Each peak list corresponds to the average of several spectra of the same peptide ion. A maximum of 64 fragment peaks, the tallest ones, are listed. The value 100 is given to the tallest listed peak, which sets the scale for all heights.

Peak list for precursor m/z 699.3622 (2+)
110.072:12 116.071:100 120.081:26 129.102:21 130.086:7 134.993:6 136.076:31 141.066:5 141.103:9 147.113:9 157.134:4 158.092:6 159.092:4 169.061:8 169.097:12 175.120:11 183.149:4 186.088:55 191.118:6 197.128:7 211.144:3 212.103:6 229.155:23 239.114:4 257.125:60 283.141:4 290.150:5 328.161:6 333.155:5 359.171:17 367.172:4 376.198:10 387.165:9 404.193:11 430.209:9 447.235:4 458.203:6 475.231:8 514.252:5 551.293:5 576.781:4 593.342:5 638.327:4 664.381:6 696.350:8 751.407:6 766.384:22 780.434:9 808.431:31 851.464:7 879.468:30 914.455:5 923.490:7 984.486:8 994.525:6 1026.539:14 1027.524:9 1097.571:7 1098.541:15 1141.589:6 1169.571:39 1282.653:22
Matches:
1. ANAFAGSALSHAALP [0.99]
Mods: none | Molecular formula: C62H96N18O19 | Monoisotopic mass: 1396.7099 Da | Cleavages seen: 8 of 14
Identified fragments:
116.071: y1
229.155: y2
923.490: y10
994.525: y11
186.088: b2
257.125: b3
404.193: b4
475.231: b5
514.252: b11++
1098.541: b12
1169.571: b13
1282.653: b14
211.144: y2-H2O
169.061: b2-NH3
239.114: b3-H2O
387.165: b4-NH3
458.203: b5-NH3
576.781: b13-NH3++
158.092: a2
376.198: a4
447.235: a5
1141.589: a13
290.150: int. AFA
333.155: int. NAF
367.172: int. SHAA
110.072: imm H
120.081: imm F

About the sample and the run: The origin of the sample is Escherichia coli. The peptide ions were fragmented by HCD.